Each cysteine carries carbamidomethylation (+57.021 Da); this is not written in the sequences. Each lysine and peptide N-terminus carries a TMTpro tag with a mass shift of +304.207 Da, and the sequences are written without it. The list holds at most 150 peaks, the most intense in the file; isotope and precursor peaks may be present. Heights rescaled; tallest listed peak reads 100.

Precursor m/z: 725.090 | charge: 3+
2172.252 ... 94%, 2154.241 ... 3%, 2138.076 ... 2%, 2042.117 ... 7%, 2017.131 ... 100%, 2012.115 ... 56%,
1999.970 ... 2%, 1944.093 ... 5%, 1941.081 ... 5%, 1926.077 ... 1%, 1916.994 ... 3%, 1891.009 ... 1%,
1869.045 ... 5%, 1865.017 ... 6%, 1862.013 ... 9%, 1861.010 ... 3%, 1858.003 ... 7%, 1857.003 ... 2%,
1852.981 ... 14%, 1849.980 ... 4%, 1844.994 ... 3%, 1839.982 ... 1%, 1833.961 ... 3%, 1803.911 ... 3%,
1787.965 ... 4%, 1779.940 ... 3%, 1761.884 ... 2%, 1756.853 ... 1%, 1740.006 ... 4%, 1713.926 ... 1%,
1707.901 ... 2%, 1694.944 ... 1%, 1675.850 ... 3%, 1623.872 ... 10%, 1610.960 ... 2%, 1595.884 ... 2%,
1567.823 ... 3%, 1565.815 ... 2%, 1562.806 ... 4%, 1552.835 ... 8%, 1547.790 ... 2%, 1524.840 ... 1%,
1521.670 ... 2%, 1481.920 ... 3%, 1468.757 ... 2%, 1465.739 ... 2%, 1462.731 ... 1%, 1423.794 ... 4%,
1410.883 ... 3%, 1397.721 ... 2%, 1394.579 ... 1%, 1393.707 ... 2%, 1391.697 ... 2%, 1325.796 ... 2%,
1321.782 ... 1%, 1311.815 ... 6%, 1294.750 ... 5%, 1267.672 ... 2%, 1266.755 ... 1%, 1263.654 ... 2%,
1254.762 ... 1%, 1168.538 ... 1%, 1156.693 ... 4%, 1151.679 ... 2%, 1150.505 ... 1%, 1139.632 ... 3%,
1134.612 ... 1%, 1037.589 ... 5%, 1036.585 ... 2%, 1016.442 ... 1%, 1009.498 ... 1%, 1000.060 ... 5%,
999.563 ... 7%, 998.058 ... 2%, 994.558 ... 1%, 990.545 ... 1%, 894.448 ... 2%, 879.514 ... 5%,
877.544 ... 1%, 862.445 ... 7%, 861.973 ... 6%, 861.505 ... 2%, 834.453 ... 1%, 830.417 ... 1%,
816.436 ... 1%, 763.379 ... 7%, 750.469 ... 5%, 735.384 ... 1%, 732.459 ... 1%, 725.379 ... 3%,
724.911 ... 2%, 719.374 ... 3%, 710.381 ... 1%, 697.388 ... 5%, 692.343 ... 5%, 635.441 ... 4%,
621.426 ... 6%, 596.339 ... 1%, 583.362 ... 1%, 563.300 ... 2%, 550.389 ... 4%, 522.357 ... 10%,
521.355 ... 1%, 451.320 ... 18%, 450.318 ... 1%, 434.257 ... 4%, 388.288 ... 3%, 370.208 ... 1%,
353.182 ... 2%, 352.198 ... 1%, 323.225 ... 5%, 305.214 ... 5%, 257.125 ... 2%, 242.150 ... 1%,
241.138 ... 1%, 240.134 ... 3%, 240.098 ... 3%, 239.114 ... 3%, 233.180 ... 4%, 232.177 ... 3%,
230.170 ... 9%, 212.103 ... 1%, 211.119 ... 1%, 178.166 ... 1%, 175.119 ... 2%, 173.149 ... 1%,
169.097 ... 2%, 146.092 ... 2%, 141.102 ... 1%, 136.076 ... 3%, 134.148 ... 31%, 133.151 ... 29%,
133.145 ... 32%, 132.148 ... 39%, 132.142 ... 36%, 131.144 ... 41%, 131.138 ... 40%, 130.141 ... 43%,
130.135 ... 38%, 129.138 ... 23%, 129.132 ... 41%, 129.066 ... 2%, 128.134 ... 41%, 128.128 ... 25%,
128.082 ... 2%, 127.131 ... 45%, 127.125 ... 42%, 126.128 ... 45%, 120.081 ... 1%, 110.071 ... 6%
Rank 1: EEEAVKEEAVK, almost certain
PTMs: only the fixed ones | From protein: Cell cycle and apoptosis regulator 2 (Ccar2, F1LM55) | Protein's organism: Rattus norvegicus | Neutral mass: 2172.248 Da
Annotated peaks: y1 451.320, y2 550.389, y3 621.426, y4 750.469, y5 879.514, y6 1311.815, y7 1410.883, y8 1481.920, y9 1610.960, y10 1740.006, b1 434.257, b2 563.300, b3 692.343, b4 763.379, b5 862.445, b6 1294.750, b7 1423.794, b8 1552.835, b9 1623.872, b10 2+ 861.973, y4-H2O 732.459, y5-H2O 861.505, a4 735.384, a5 834.453, a6 1266.755, a8 1524.840, a9 1595.884, whole tag 305.214, tag reporter 126.128, tag reporter 127.125, tag reporter 127.131, tag reporter 128.128, tag reporter 128.134, tag reporter 129.132, tag reporter 129.138, tag reporter 130.135, tag reporter 130.141, tag reporter 131.138, tag reporter 131.144, tag reporter 132.142, tag reporter 132.148, tag reporter 133.145, tag reporter 133.151, tag reporter 134.148

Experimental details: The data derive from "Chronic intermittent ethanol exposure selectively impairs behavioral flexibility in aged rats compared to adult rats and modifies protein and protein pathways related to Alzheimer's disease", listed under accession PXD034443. organism=Rattus norvegicus. The protease here was trypsin. Acquired on Q Exactive HF.